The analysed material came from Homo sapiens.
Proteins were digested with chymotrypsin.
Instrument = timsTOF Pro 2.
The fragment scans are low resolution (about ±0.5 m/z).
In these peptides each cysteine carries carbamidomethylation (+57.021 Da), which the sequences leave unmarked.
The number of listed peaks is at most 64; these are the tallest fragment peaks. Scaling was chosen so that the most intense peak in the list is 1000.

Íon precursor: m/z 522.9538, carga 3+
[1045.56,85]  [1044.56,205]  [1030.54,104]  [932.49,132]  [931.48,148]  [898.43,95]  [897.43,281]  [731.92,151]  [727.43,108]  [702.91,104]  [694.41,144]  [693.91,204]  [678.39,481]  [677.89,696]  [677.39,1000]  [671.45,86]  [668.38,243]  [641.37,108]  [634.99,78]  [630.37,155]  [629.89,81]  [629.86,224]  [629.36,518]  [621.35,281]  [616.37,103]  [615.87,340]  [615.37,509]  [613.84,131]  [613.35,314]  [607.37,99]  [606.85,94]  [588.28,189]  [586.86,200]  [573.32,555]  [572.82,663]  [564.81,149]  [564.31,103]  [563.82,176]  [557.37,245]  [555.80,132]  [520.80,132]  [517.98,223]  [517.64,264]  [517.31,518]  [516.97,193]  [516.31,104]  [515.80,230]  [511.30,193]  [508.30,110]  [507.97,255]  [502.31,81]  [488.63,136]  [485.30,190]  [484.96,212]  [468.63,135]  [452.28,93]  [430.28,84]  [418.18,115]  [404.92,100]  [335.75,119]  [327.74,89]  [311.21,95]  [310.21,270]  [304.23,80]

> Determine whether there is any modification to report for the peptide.
No modification to report.

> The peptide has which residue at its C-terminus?
Tyrosine, i.e. Y.

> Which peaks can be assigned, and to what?
310.21: y2, 335.75: b6^2, 515.80: b10^2, 517.31: prec-18^3, 557.37: b5, 572.82: b11^2, 613.35: y11^2, 629.36: b12^2, 677.39: y12^2, 727.43: b7, 897.43: y8, 898.43: y8 isotope, 1030.54: b10

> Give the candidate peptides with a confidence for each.
NVKSKIGSTDNIKY, probability 99%

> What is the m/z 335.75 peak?
m/z 335.75 = b6^2; the first 6 residues (NVKSKI), charge 2+.

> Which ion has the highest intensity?
m/z 677.39 corresponds to y12^2, i.e. the last 12 residues (KSKIGSTDNIKY), charge 2+.

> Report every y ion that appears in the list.
y2, y8, y11 and y12.

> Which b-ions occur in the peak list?
b5, b6, b7, b10, b11 and b12.